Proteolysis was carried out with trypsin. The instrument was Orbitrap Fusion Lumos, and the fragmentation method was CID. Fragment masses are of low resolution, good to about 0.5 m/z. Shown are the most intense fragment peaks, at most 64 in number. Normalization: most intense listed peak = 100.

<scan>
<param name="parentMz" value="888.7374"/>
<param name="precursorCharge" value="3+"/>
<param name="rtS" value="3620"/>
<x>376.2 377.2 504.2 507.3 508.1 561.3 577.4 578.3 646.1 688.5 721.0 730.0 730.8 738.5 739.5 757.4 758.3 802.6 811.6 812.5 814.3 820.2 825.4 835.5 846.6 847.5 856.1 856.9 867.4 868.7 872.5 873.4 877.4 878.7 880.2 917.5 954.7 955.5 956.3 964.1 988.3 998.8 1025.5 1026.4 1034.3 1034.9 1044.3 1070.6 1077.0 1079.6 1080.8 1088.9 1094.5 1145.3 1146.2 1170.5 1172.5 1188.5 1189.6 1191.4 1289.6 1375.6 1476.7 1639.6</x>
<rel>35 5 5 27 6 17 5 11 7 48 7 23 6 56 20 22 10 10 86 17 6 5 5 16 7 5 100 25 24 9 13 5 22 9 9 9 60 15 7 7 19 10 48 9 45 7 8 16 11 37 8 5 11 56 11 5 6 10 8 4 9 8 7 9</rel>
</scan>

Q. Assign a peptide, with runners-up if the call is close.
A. [TMT6plex]-SDEPVC[Carbamidomethyl]ASDNATYASEC[Carbamidomethyl]AMK[TMT6plex]
Confidence: 99%
Lower-ranked matches: n/a

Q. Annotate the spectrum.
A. 856.1 b14++, 811.6 b13-H2O++, 954.7 y15++, 738.5 y4, 1145.3 b19++, 688.5 b11++, 1025.5 y7, 1079.6 b18++, 376.2 y1, 507.3 y2, 867.4 y5, 730.0 b12-H2O++, 757.4 b5, 739.5 y4 isotope, 561.3 b3, 1070.6 b18-H2O++, 578.3 y3, 1188.5 y8, 758.3 b5 isotope, 917.5 b6, 1289.6 y9, 1639.6 b13, 1026.4 y7 isotope, 1189.6 y8 isotope, 1375.6 b11, 1476.7 b12, 964.1 b16++, 1034.9 b17-H2O++, 1172.5 b9-H2O, 377.2 y1 isotope, 1170.5 y8-H2O